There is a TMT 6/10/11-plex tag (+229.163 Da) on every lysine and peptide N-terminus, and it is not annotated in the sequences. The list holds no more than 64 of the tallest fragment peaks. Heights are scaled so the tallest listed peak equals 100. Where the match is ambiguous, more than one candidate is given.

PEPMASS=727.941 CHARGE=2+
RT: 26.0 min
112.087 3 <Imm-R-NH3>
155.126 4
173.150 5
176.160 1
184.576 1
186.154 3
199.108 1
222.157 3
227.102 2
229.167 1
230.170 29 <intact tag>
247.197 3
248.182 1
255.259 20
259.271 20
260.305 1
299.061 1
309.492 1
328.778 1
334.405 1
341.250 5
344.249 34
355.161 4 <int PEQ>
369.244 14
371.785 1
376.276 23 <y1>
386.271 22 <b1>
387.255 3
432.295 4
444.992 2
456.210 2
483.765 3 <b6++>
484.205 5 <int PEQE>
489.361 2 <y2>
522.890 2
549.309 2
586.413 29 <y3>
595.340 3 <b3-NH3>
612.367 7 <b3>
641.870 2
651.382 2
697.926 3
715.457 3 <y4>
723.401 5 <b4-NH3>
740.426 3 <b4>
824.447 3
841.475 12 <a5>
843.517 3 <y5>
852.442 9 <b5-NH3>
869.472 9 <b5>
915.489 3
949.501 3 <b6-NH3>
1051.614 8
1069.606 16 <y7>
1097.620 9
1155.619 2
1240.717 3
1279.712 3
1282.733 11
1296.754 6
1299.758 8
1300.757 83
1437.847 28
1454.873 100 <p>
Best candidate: RPEQEPIK
Assignment confidence: 0.99
Chemical formula: C59[13C]8H113N15[15N]2O18 | Precursor neutral mass: 1453.867 Da | Stretches of unproven order: P2-E3

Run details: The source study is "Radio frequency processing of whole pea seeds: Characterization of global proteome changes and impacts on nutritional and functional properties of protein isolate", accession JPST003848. Source organism: Lathyrus oleraceus subsp. oleraceus. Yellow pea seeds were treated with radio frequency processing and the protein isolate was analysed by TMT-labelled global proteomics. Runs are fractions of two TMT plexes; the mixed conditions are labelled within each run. Recorded for this sample: material: seed protein isolate. The digesting enzyme was trypsin. Source instrument: Q Exactive.